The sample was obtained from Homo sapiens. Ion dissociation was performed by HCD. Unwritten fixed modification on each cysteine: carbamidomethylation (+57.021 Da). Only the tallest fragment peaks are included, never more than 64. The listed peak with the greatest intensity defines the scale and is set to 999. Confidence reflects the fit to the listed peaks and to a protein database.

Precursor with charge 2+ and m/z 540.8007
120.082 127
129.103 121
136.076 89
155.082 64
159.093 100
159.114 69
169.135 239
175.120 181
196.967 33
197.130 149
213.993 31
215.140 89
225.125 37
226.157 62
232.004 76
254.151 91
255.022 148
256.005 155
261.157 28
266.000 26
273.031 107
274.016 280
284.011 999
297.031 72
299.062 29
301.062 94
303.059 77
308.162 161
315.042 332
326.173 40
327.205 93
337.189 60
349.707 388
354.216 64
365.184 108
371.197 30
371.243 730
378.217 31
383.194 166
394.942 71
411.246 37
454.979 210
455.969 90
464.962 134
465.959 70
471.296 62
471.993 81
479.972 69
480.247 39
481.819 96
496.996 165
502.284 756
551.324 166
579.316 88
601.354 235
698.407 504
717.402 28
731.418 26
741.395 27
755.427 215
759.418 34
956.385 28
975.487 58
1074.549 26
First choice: [-17.0265]-QLTGPVMPVR [0.99]
PTMs: cyclisation to pyroglutamate on the N-terminus | Precursor mass error: +6.6 ppm | Intensity explained: 47% | Backbone bonds with an ion: 7 of 9 | Protein's organism: Homo sapiens | Observed mass: 1079.587 Da
Ion assignments: 155.082 is int(GP), 175.120 is y_1, 197.130 is a_2, 215.140 is int(LT), 225.125 is b_2, 254.151 is int(GPV), 308.162 is b_3-H2O, 326.173 is b_3, 349.707 is y_6(2+), 354.216 is y_3-NH3, 365.184 is b_4-H2O, 371.243 is y_3, 378.217 is y_7(2+), 383.194 is b_4, 480.247 is b_5, 502.284 is y_4, 551.324 is a_6, 579.316 is b_6, 601.354 is y_5, 698.407 is y_6, 755.427 is y_7